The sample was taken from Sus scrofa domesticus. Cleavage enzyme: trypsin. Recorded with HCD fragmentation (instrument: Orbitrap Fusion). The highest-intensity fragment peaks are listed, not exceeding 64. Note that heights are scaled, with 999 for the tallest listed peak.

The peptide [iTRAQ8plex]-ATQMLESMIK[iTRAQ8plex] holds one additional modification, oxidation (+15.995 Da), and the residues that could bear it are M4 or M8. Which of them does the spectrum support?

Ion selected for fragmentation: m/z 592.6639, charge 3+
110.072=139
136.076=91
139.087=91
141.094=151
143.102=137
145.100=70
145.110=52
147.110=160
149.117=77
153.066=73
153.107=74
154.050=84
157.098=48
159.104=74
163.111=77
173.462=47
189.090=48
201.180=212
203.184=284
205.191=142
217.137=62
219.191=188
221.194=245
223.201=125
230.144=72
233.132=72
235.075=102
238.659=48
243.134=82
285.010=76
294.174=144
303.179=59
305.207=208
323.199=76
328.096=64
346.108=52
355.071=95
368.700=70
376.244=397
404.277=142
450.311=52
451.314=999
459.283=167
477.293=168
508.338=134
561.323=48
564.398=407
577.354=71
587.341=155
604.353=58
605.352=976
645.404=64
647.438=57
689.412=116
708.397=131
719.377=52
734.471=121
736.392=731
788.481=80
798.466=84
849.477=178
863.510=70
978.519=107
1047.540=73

The site is M8: [iTRAQ8plex]-ATQMLESM[Oxidation]IK[iTRAQ8plex]. The ion evidence from b4 at 736.392, b5 at 849.477 and b6 at 978.519 matches a modified M8 and not a modification on M4.

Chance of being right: 99%
Peak labels:
235.08: internal-SM[Oxidation]
243.13: internal-LE
376.24: b1
451.31: y1
459.28: b2-H2O
477.29: b2
564.40: y2
577.35: a3
587.34: b3-H2O
605.35: b3
647.44: y3-CH4SO
708.40: a4
734.47: y4-CH4SO
736.39: b4
798.47: y4
849.48: b5
863.51: y5-CH4SO
978.52: b6
1047.54: b7-H2O